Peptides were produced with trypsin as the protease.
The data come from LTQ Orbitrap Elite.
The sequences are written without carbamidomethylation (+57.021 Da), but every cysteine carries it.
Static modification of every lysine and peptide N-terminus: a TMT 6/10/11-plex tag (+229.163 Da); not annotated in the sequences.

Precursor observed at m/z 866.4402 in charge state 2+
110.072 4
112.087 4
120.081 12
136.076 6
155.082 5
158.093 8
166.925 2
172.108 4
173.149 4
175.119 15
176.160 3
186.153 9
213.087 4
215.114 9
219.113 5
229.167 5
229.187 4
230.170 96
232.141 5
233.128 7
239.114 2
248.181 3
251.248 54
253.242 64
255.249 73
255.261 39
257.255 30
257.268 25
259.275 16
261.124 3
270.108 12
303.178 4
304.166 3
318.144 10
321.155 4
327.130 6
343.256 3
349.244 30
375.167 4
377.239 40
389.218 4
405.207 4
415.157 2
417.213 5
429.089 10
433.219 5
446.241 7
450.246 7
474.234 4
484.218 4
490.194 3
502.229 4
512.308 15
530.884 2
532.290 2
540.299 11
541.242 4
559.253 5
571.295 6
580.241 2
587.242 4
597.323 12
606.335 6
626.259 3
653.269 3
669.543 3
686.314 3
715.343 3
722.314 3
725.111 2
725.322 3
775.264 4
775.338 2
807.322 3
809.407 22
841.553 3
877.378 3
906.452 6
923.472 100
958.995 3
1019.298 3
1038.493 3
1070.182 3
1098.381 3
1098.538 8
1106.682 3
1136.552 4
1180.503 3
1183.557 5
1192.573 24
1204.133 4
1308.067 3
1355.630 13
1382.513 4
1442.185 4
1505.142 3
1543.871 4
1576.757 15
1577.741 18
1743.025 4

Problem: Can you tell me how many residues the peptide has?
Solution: 14 residues.

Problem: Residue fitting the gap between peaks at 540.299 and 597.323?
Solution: The distance between the peaks is 57.024, which fits the residue mass of glycine (G), 57.021.

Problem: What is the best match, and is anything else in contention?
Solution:
  FYGPDGPYGVFAGR, probability 0.99

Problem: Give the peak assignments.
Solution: {"imm. R-NH3": 112.087, "imm. F": 120.081, "imm. Y": 136.076, "y1-NH3": 158.093, "y1": 175.119, "y2-NH3": 215.114, "whole tag": 230.170, "y2": 232.141, "int(GPD)": 270.108, "y3": 303.178, "int(GVF)": 304.166, "int(YGP)": 318.144, "int(GPDG)": 327.130, "a1": 349.244, "int(GPYG)": 375.167, "b1": 377.239, "int(PYGV)": 417.213, "y4-NH3": 433.219, "y4": 450.246, "a2": 512.308, "y5-NH3": 532.290, "b2": 540.299, "int(PDGPYG)": 587.242, "b3": 597.323, "y6": 606.335, "b5": 809.407, "y9-NH3": 906.452, "y9": 923.472, "y10": 1038.493, "b9": 1183.557, "y12": 1192.573, "y13": 1355.630}